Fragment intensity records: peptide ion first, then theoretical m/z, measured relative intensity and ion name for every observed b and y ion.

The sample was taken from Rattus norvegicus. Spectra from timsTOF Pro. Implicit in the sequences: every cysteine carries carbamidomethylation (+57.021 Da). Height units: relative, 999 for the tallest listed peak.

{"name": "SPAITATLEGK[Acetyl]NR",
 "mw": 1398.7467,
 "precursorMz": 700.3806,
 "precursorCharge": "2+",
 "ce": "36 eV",
 "data": [[256.129, 854, "b3"], [289.162, 529, "y2"], [369.213, 743, "b4"], [459.267, 658, "y3"], [470.261, 589, "b5"], [516.289, 760, "y4"], [541.298, 435, "b6"], [642.346, 265, "b7"], [645.331, 632, "y5"], [755.430, 461, "b8"], [758.416, 785, "y6"], [859.463, 999, "y7"], [884.472, 376, "b9"], [930.500, 777, "y8"], [941.494, 649, "b10"], [1031.548, 307, "y9"], [1144.632, 316, "y10"], [1215.669, 179, "y11"]]}

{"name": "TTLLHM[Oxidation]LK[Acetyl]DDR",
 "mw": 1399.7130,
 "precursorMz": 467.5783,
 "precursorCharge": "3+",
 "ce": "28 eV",
 "data": [[203.103, 696, "b2"], [290.146, 888, "y2"], [405.173, 434, "y3"], [418.203, 999, "y6(2+)"], [486.732, 686, "y7(2+)"], [543.274, 827, "y8(2+)"], [575.278, 565, "y4"], [599.816, 898, "y9(2+)"], [650.340, 555, "y10(2+)"], [688.362, 555, "y5"], [835.398, 404, "y6"], [972.457, 535, "y7"]]}

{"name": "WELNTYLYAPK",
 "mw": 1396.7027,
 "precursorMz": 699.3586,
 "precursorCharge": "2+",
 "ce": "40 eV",
 "data": [[244.166, 962, "y2"], [315.203, 333, "y3"], [316.129, 207, "b2"], [429.213, 348, "b3"], [478.266, 999, "y4"], [591.350, 414, "y5"], [754.413, 459, "y6"], [855.461, 718, "y7"], [920.451, 89, "b7"], [969.504, 414, "y8"], [1082.588, 296, "y9"], [1211.631, 451, "y10"]]}

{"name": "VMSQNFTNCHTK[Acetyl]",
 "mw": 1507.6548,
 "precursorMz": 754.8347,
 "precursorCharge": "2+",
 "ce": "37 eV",
 "data": [[231.116, 312, "b2"], [290.171, 244, "y2"], [318.148, 252, "b3"], [427.230, 270, "y3"], [446.207, 207, "b4"], [560.250, 530, "b5"], [587.261, 552, "y4"], [701.304, 999, "y5"], [707.318, 312, "b6"], [802.351, 676, "y6"], [808.366, 203, "b7"], [922.409, 240, "b8"], [949.420, 255, "y7"], [1063.463, 466, "y8"], [1082.439, 161, "b9"], [1191.521, 169, "y9"], [1219.498, 165, "b10"], [1278.553, 165, "y10"], [1320.546, 161, "b11"], [1409.594, 38, "y11"]]}

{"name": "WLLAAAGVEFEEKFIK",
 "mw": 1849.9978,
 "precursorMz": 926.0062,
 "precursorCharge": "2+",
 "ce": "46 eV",
 "data": [[260.197, 400, "y2"], [300.171, 453, "b2"], [407.265, 830, "y3"], [413.255, 384, "b3"], [484.292, 676, "b4"], [555.329, 361, "b5"], [626.366, 799, "b6"], [683.388, 484, "b7"], [782.456, 546, "b8"], [911.499, 361, "b9"], [940.514, 999, "y7"], [1058.567, 323, "b10"], [1069.556, 77, "y8"], [1168.625, 177, "y9"], [1225.646, 192, "y10"], [1296.683, 661, "y11"], [1367.721, 300, "y12"], [1438.758, 246, "y13"], [1551.842, 85, "y14"]]}

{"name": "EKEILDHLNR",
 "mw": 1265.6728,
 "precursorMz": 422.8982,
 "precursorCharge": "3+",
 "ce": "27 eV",
 "data": [[270.156, 628, "y4(2+)"], [289.162, 461, "y2"], [327.670, 511, "y5(2+)"], [387.187, 298, "b3"], [402.246, 267, "y3"], [440.754, 380, "y7(2+)"], [505.275, 434, "y8(2+)"], [539.305, 999, "y4"], [654.332, 407, "y5"], [728.383, 344, "b6"], [767.416, 303, "y6"], [880.500, 41, "y7"]]}

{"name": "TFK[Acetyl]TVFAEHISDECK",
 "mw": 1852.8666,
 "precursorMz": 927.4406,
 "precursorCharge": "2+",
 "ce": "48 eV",
 "data": [[307.143, 640, "y2"], [419.229, 970, "b3"], [436.186, 281, "y3"], [520.277, 592, "b4"], [551.213, 504, "y4"], [619.345, 534, "b5"], [638.245, 786, "y5"], [751.329, 340, "y6"], [766.413, 504, "b6"], [837.451, 747, "b7"], [888.388, 912, "y7"], [966.493, 204, "b8"], [1017.431, 999, "y8"], [1088.468, 679, "y9"], [1103.552, 330, "b9"], [1216.636, 388, "b10"], [1235.536, 582, "y10"], [1303.668, 369, "b11"], [1334.604, 582, "y11"], [1418.695, 369, "b12"], [1435.652, 960, "y12"], [1547.738, 466, "b13"]]}

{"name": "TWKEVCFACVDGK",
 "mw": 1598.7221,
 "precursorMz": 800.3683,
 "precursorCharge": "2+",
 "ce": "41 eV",
 "data": [[288.134, 842, "b2"], [319.161, 795, "y3"], [416.229, 722, "b3"], [418.230, 831, "y4"], [545.272, 963, "b4"], [578.260, 842, "y5"], [644.340, 614, "b5"], [649.297, 698, "y6"], [796.366, 120, "y7"], [804.371, 722, "b6"], [951.439, 470, "b7"], [956.396, 999, "y8"], [1022.476, 481, "b8"], [1055.465, 806, "y9"], [1184.507, 470, "y10"], [1312.602, 554, "y11"], [1396.602, 361, "b11"]]}

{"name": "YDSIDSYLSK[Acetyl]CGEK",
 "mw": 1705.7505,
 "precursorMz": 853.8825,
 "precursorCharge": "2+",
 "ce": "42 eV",
 "data": [[276.155, 67, "y2"], [279.098, 268, "b2"], [333.177, 318, "y3"], [366.130, 398, "b3"], [479.214, 228, "b4"], [493.208, 365, "y4"], [594.241, 304, "b5"], [663.313, 344, "y5"], [681.273, 161, "b6"], [750.345, 999, "y6"], [844.336, 105, "b7"], [863.429, 383, "y7"], [957.420, 167, "b8"], [1026.492, 482, "y8"], [1044.452, 68, "b9"], [1113.525, 145, "y9"], [1214.558, 64, "b10"], [1228.551, 201, "y10"], [1341.635, 58, "y11"], [1428.667, 92, "y12"], [1543.694, 55, "y13"]]}

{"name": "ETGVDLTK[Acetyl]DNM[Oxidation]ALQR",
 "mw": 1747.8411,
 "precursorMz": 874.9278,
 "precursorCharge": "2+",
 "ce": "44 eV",
 "data": [[231.098, 185, "b2"], [288.119, 306, "b3"], [303.178, 403, "y2"], [387.187, 413, "b4"], [416.262, 403, "y3"], [487.299, 622, "y4"], [502.214, 384, "b5"], [615.298, 416, "b6"], [634.334, 345, "y5"], [716.346, 396, "b7"], [748.377, 710, "y6"], [863.404, 999, "y7"], [886.452, 319, "b8"], [1001.479, 211, "b9"], [1033.510, 659, "y8"], [1115.521, 143, "b10"], [1134.557, 965, "y9"], [1247.641, 175, "y10"], [1262.557, 143, "b11"], [1333.594, 80, "b12"], [1362.668, 280, "y11"], [1446.678, 58, "b13"], [1461.737, 119, "y12"], [1518.758, 24, "y13"], [1619.806, 56, "y14"]]}